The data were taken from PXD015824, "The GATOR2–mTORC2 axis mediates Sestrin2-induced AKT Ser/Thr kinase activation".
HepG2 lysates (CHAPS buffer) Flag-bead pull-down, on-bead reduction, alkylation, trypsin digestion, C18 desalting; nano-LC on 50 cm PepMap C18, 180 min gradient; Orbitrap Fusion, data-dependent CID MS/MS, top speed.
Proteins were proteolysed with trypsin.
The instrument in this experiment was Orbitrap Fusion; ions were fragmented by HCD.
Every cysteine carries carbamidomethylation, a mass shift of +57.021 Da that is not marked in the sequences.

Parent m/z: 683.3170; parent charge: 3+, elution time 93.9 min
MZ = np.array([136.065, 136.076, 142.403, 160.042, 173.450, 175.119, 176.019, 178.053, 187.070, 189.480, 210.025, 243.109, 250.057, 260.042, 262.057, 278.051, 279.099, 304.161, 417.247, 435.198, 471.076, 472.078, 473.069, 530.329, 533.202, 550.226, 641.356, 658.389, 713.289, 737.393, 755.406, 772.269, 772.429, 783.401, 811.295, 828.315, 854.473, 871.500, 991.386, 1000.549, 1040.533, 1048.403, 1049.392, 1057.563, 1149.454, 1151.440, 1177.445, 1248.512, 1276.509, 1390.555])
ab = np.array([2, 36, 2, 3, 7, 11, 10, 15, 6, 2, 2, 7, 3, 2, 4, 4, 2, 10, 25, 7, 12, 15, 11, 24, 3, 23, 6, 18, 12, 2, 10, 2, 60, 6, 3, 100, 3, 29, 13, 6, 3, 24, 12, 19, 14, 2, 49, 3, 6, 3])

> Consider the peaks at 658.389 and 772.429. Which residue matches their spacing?
The gap amounts to 114.040; the matching residue is asparagine (N) at residue mass 114.043.

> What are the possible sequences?
- RYDDYDYGEVNQLLER, 0.99

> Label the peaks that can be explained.
175.119: y(1) +R
304.161: y(2) +E
417.247: y(3) +L
530.329: y(4) +L
658.389: y(5) +Q
772.429: y(6) +N
871.500: y(7) +V
1000.549: y(8) +E
1057.563: y(9) +G
435.198: b(3) +RYD
550.226: b(4) +D
713.289: b(5) +Y
828.315: b(6) +D
991.386: b(7) +Y
1048.403: b(8) +G
1177.445: b(9) +E
1276.509: b(10) +V
1390.555: b(11) +N
641.356: y(5)-NH3
755.406: y(6)-NH3
854.473: y(7)-NH3
1040.533: y(9)-NH3
533.202: b(4)-NH3
811.295: b(6)-NH3
1149.454: a(9)
1248.512: a(10)
187.070: internal-GE
243.109: internal-NQ
279.099: internal-YD
136.076: immonium Y

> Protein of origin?
Sestrin-2 (SESN2, P58004), residues 404 to 419 (other genes whose proteins hold it: 1).

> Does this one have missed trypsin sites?
missed=1; after R1.